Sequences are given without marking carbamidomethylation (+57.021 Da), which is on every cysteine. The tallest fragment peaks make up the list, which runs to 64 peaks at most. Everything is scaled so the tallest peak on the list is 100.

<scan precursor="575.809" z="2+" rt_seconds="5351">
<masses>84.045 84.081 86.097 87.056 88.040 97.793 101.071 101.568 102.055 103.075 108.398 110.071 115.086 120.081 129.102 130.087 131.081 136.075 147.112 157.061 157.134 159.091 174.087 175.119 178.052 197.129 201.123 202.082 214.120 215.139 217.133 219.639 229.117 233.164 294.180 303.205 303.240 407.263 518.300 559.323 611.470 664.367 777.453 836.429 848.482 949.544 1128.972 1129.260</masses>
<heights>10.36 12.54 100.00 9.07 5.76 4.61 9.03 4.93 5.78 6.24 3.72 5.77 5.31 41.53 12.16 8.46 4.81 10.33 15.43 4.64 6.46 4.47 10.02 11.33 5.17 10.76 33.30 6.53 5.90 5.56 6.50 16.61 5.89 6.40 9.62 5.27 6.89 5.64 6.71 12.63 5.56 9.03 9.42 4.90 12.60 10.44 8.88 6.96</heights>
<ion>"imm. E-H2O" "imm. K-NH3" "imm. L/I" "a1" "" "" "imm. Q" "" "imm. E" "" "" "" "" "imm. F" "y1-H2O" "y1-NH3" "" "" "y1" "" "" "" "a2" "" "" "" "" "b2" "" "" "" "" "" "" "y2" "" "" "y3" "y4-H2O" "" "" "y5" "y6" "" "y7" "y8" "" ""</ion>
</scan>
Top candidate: NSTAIQELFK (0.99)
Mods: none | Theoretical neutral mass: 1149.6030 Da | Intensity explained: 57% | Bonds covered: 7 of 9 | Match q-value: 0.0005 | Neutral mass: 1149.603 Da

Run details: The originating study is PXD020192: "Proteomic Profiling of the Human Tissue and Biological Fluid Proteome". Species of origin: Homo sapiens. Sample conditions: material: frontal cortex; clinical group: normal. Cleaved with trypsin. Instrument: Q Exactive HF; fragmentation: HCD.